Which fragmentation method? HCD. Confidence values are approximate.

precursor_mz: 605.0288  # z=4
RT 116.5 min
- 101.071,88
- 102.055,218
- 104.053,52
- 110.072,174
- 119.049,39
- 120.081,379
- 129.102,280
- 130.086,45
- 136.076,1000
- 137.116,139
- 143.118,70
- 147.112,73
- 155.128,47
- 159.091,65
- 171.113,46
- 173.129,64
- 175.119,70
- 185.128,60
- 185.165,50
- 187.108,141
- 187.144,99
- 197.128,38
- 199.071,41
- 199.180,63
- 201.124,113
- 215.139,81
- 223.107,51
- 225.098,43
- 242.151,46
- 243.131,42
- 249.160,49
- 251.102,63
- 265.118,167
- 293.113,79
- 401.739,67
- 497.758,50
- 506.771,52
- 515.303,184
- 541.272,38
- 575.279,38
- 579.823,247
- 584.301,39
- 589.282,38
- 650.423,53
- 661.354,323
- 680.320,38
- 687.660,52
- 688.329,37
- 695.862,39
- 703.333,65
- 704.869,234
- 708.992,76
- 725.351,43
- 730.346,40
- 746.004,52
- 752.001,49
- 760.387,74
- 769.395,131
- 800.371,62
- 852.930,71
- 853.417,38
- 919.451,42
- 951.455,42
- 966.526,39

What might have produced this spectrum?
YESHESM[Oxidation]ESYELNPFINRR 99%

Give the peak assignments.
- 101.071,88 unassigned
- 102.055,218 E immonium
- 104.053,52 M immonium
- 110.072,174 H immonium
- 119.049,39 unassigned
- 120.081,379 F immonium
- 129.102,280 unassigned
- 130.086,45 unassigned
- 136.076,1000 Y immonium
- 137.116,139 unassigned
- 143.118,70 unassigned
- 147.112,73 unassigned
- 155.128,47 unassigned
- 159.091,65 unassigned
- 171.113,46 unassigned
- 173.129,64 unassigned
- 175.119,70 y1
- 185.128,60 unassigned
- 185.165,50 unassigned
- 187.108,141 unassigned
- 187.144,99 unassigned
- 197.128,38 unassigned
- 199.071,41 unassigned
- 199.180,63 unassigned
- 201.124,113 unassigned
- 215.139,81 unassigned
- 223.107,51 internal-SY-CO
- 225.098,43 internal-SH
- 242.151,46 unassigned
- 243.131,42 unassigned
- 249.160,49 unassigned
- 251.102,63 internal-SY
- 265.118,167 a2
- 293.113,79 b2
- 401.739,67 y6++
- 497.758,50 unassigned
- 506.771,52 unassigned
- 515.303,184 y8++
- 541.272,38 unassigned
- 575.279,38 unassigned
- 579.823,247 y9++
- 584.301,39 unassigned
- 589.282,38 unassigned
- 650.423,53 unassigned
- 661.354,323 y10++
- 680.320,38 unassigned
- 687.660,52 unassigned
- 688.329,37 unassigned
- 695.862,39 y11-H2O++
- 703.333,65 unassigned
- 704.869,234 y11++
- 708.992,76 y17+++
- 725.351,43 unassigned
- 730.346,40 unassigned
- 746.004,52 unassigned
- 752.001,49 y18+++
- 760.387,74 y12-H2O++
- 769.395,131 y12++
- 800.371,62 unassigned
- 852.930,71 unassigned
- 853.417,38 unassigned
- 919.451,42 unassigned
- 951.455,42 unassigned
- 966.526,39 unassigned